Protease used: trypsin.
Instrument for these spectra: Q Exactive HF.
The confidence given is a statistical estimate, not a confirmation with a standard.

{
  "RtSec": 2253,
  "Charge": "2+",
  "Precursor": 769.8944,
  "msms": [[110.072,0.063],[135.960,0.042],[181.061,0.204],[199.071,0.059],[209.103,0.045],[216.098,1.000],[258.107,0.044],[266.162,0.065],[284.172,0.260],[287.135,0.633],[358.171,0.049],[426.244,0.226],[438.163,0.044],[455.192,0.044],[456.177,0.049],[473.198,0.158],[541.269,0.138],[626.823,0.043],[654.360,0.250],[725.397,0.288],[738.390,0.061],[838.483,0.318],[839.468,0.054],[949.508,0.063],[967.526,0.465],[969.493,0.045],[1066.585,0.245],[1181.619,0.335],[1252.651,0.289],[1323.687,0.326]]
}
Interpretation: SQAADVELALDAAHK
Conf.: 99%
Modifications: none | Calculated monoisotopic mass: 1537.7736 Da | Cleavages seen: 11 of 14 | Measured neutral mass: 1537.774 Da | Stretches of unproven order: S1-Q2, H14-K15
Fragment annotation:
y2+: 284.172
y4+: 426.244
y5+: 541.269
y6+: 654.360
y7+: 725.397
y8+: 838.483
y9+: 967.526
y10+: 1066.585
y11+: 1181.619
y12+: 1252.651
y12++: 626.823
y13+: 1323.687
b2+: 216.098
b3+: 287.135
b4+: 358.171
b5+: 473.198
y2-H2O+: 266.162
y9-H2O+: 949.508
b2-NH3+: 199.071
b5-H2O+: 455.192
b5-NH3+: 456.177
internal AH: 209.103
internal AAD: 258.107
immonium H: 110.072